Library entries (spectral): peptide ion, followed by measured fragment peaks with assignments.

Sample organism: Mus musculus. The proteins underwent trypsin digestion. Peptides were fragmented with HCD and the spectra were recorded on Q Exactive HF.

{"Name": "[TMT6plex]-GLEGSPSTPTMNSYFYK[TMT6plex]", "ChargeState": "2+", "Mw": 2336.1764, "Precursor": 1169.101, "mz": [125.347,125.641,149.289,171.752,174.022,179.439,188.160,192.048,213.913,230.171,232.354,236.837,248.142,264.756,269.134,280.368,287.192,301.425,346.704,372.280,376.276,391.169,400.276,414.763,495.233,496.208,499.985,501.809,518.689,529.318,539.340,576.856,586.339,645.377,673.372,686.408,958.503,1226.499,1928.230,2258.857], "intensity": [55,45,47,47,51,56,62,55,1000,630,45,51,56,50,51,48,241,357,50,49,323,48,205,45,49,47,45,57,52,308,173,58,98,195,341,70,57,55,60,69], "ann": ["","","","","","","","","","whole tag","","","","","","","b1","","","a2","y1","","b2","","","","","","","b3","y2","","b4","a5","b5","y3","b8","","",""]}
Assignment confidence: very strong